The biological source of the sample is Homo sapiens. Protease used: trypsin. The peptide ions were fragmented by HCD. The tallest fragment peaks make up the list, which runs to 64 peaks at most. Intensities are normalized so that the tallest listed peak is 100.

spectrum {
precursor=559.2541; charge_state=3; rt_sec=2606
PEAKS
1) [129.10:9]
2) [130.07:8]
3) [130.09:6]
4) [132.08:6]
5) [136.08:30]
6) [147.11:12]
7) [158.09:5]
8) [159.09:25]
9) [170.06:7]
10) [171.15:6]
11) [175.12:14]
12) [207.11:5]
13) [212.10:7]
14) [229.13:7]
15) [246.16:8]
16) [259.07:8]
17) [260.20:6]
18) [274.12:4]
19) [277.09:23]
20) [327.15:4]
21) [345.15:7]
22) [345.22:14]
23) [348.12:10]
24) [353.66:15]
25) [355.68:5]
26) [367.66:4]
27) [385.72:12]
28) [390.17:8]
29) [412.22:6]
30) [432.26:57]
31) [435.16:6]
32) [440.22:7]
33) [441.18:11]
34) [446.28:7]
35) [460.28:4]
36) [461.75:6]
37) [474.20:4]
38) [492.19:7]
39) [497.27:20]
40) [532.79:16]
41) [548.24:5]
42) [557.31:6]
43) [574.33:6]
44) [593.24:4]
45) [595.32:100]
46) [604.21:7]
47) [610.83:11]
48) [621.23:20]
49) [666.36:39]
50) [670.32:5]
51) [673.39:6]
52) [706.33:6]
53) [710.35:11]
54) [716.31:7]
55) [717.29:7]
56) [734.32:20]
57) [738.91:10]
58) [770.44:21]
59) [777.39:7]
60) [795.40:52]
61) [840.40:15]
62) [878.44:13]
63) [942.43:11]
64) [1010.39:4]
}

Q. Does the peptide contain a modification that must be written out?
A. Yes, list oxidation on M7.

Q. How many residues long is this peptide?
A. Number of residues: 14.

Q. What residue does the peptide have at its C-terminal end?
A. R = arginine.

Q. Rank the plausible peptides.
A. WSSMEIM(ox)EAYSVAR (very strong, 99%)

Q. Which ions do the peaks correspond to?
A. imm(Y) at 136.08 | y1-NH3 at 158.09 | imm(W) at 159.09 | y1 at 175.12 | y2-NH3 at 229.13 | y2 at 246.16 | int M(ox)E-H2O at 259.07 | b2 at 274.12 | int M(ox)E at 277.09 | y3 at 345.22 | int SME at 348.12 | int EIM(ox) at 390.17 | y4 at 432.26 | int SSME at 435.16 | b4 at 492.19 | a5 at 593.24 | y5 at 595.32 | b5 at 621.23 | y6 at 666.36 | a6 at 706.33 | b6-H2O at 716.31 | b6 at 734.32 | y7-H2O at 777.39 | y7 at 795.40 | y8-CH4SO at 878.44 | y8 at 942.43 | b8 at 1010.39